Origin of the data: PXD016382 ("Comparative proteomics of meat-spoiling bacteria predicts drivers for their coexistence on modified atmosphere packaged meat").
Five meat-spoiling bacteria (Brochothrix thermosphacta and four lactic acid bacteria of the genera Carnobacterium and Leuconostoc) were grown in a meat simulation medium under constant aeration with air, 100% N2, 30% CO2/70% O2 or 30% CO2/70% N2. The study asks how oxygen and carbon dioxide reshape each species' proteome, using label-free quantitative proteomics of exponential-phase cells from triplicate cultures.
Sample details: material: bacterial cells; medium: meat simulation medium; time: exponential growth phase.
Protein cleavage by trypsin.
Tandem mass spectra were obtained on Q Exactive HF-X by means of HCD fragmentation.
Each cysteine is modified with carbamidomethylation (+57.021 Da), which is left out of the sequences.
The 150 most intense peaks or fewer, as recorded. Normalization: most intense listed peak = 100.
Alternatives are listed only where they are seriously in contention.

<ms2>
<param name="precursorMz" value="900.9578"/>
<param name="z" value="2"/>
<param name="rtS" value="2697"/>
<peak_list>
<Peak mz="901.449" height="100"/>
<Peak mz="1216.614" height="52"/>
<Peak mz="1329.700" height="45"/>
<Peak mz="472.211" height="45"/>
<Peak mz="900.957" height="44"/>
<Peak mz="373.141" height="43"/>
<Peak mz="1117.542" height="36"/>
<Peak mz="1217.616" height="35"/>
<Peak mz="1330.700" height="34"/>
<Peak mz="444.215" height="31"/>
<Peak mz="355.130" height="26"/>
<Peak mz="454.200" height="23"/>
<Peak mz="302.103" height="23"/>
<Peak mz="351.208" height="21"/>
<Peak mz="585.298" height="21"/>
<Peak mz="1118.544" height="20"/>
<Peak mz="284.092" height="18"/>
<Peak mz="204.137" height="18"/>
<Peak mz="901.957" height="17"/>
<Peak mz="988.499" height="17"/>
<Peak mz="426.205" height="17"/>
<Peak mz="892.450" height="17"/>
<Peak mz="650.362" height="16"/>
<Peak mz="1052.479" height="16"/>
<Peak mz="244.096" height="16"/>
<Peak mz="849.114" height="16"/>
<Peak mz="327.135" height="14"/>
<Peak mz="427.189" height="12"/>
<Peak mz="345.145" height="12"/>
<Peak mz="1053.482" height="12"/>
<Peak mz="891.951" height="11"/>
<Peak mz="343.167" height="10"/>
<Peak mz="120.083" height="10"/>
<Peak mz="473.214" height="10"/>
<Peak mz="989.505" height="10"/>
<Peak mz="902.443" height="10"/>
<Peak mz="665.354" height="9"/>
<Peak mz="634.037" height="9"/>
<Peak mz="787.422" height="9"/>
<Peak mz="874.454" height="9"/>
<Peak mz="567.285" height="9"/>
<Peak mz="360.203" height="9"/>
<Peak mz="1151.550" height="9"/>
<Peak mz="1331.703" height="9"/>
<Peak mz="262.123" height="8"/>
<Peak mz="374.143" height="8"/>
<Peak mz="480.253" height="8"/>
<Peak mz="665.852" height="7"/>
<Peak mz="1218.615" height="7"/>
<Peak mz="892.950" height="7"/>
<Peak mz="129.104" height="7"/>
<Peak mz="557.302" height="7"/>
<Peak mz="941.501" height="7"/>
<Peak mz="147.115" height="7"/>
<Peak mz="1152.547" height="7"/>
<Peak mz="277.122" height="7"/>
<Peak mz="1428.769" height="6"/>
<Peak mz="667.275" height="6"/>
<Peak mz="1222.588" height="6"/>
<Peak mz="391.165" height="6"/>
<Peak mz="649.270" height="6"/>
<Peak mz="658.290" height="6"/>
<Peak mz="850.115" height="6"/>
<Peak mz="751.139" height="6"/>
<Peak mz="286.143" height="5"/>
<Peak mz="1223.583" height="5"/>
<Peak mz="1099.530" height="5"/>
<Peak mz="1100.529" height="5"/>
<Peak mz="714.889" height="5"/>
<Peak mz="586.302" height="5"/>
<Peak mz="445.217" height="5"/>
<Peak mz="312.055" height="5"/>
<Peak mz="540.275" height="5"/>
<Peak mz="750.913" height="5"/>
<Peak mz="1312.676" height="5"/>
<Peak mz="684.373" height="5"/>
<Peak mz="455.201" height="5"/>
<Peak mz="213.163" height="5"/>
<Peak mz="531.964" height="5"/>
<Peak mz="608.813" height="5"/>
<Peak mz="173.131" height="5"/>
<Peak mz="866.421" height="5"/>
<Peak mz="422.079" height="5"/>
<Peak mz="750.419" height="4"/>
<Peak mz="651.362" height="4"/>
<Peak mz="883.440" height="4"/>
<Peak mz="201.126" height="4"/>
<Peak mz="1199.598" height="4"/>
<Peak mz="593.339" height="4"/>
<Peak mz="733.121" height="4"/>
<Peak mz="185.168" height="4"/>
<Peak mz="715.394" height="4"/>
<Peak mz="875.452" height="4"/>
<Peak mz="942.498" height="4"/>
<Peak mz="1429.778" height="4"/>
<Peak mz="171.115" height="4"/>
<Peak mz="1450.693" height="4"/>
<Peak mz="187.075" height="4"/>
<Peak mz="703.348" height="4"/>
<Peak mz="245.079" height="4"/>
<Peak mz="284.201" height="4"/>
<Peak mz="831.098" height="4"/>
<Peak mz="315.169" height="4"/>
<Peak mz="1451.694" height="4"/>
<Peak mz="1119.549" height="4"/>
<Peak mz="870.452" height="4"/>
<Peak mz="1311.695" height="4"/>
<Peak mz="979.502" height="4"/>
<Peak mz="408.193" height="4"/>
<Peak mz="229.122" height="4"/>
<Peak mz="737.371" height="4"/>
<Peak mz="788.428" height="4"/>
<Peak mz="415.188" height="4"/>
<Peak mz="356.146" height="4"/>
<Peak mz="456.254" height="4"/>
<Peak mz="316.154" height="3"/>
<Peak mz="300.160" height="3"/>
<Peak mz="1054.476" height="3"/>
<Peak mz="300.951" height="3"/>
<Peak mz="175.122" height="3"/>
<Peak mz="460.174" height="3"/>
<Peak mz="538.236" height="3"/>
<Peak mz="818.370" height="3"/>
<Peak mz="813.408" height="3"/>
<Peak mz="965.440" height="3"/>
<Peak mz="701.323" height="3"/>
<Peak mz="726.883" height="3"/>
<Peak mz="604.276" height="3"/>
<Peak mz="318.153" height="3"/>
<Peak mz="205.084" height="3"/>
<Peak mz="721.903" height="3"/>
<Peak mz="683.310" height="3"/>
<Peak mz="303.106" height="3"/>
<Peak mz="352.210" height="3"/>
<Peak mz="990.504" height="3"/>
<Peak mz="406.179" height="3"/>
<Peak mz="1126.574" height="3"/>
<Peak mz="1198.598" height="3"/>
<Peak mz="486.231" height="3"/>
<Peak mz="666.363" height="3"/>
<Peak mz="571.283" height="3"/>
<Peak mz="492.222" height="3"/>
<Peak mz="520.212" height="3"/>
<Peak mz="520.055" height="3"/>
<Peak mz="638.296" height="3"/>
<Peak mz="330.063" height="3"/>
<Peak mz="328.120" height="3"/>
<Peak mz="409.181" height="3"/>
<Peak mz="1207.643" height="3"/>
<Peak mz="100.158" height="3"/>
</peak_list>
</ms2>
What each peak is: y1 at 147.115, y2 at 204.137, y3 at 351.208, y4 at 480.253, y5 at 593.339, y6 at 650.362, y7 at 787.422, y8 at 874.454, y9 at 988.499, y10 at 1117.542, y11 at 1216.614, y11(2+) at 608.813, y12 at 1329.700, y12(2+) at 665.354, y13 at 1428.769, y13(2+) at 714.889, b2 at 187.075, b3 at 302.103, b4 at 373.141, b5 at 472.211, b6 at 585.298, b7 at 684.373, b8 at 813.408, b11 at 1151.550, b14 at 1450.693, y1-H2O at 129.104, y10-H2O at 1099.530, y11-H2O at 1198.598, y11-NH3 at 1199.598, y12-H2O at 1311.695, y12-NH3 at 1312.676, b3-H2O at 284.092, b4-H2O at 355.130, b5-H2O at 454.200, b6-H2O at 567.285, a4 at 345.145, a5 at 444.215, a6 at 557.302, prec-H2O(2+) at 891.951, prec-NH3(2+) at 892.450, prec(2+) at 900.957, int. AV at 171.115, int. VI-CO at 185.168, int. VE-CO at 201.126, int. VI at 213.163, int. VE at 229.122, int. EN at 244.096, int. EF at 277.122, int. AVI at 284.201, int. DAV at 286.143, int. GLE at 300.160, int. VEN at 343.167, int. IVEN at 456.254, Imm-F at 120.083, b3 M+1 at 303.106, y3 M+1 at 352.210, b4 M+1 at 374.143, a5 M+1 at 445.217, b5-H2O M+1 at 455.201, b5 M+1 at 473.214, b6 M+1 at 586.302, y6 M+1 at 651.362, y12(2+) M+1 at 665.852, y13(2+) M+1 at 715.394, y7 M+1 at 788.428, y8 M+1 at 875.452, prec-NH3(2+) M+1 at 892.950, y9 M+1 at 989.505, y9 M+2 at 990.504, y10-H2O M+1 at 1100.529, y10 M+1 at 1118.544, y10 M+2 at 1119.549, b11 M+1 at 1152.547, y11 M+1 at 1217.616, y11 M+2 at 1218.615, y12 M+1 at 1330.700, y12 M+2 at 1331.703, y13 M+1 at 1429.778, b14 M+1 at 1451.694
Sequence: EGDAVIVENSHGLEFGK
Estimated probability: 0.99
Modified residues: none
Matched intensity: 67%
Neutral mass: 1799.901 Da
Residues whose order the peaks leave open: E1-G2